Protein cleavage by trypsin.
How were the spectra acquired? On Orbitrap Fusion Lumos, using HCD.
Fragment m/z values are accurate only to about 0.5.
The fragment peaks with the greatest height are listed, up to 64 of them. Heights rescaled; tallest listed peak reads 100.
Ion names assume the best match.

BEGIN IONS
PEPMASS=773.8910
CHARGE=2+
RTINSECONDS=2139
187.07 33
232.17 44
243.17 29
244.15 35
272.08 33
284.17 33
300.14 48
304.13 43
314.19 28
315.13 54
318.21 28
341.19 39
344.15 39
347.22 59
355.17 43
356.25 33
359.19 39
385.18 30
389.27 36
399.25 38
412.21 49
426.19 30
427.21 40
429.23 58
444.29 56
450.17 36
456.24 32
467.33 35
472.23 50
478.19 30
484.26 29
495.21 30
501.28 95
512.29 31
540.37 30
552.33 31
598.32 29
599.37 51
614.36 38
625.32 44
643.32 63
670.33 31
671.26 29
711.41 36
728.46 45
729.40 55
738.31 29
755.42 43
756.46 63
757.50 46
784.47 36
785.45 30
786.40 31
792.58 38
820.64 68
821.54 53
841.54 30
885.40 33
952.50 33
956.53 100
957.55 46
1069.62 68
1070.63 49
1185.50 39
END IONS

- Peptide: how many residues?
  15 amino acid residues.

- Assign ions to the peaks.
  y3 +AEK 347.22 | y4 +P 444.29 | y5 +G 501.28 | y6 +I 614.36 | y7 +N 728.46 | y8 +L 841.54 | y9 +D 956.53 | y10 +L 1069.62 | y14++ 738.31 | b4 315.13 | b5 +Y 478.19 | y5-NH3 484.26 | y9 iso1 957.55 | y10 iso1 1070.63

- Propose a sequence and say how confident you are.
  - AGADYLDLNIGPAEK, probability 0.99

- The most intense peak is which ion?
  m/z 956.53 is y9: the last 9 residues (DLNIGPAEK), charge 1+.